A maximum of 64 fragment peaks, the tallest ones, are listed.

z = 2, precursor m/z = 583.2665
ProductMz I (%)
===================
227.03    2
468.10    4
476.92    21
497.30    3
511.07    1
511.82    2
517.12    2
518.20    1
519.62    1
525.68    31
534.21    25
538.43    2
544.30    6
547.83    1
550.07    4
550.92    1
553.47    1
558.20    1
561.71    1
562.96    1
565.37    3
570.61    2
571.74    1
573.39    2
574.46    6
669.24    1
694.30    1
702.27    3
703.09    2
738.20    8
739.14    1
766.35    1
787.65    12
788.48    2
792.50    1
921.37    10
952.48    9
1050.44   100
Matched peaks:
- b9-H3PO4 2+, 476.92
- b5, 497.30
- b9 2+, 525.68
- precursor-H3PO4 2+, 534.21
- precursor-H2O 2+, 574.46
- b7-H3PO4, 694.30
- b8, 921.37
- b9-H3PO4 or y8, 952.48
- b9, 1050.44
Candidates, best first:
#1 GRLGLS[Phospho]QEEP, probability 98%
Modified residues: phosphorylation on S6; Chemical formula: C45H77N14O20P; Calculated monoisotopic mass: 1164.5176 Da; Error: +0.7 ppm; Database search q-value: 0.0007; From protein: Maspardin (Spg21, Q9CQC8)

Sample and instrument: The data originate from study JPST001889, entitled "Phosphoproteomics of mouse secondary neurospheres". The specimen is from Mus musculus. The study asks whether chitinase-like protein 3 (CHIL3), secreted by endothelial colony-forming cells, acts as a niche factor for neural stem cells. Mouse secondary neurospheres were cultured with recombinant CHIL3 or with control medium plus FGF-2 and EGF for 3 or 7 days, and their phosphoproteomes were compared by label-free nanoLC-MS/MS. Experimental condition: material: secondary neurospheres (neural stem cells). Digestion of the proteins employed trypsin. The mass spectrometer used for acquisition was LTQ Orbitrap. MS2 resolution: low (0.5 m/z tolerance).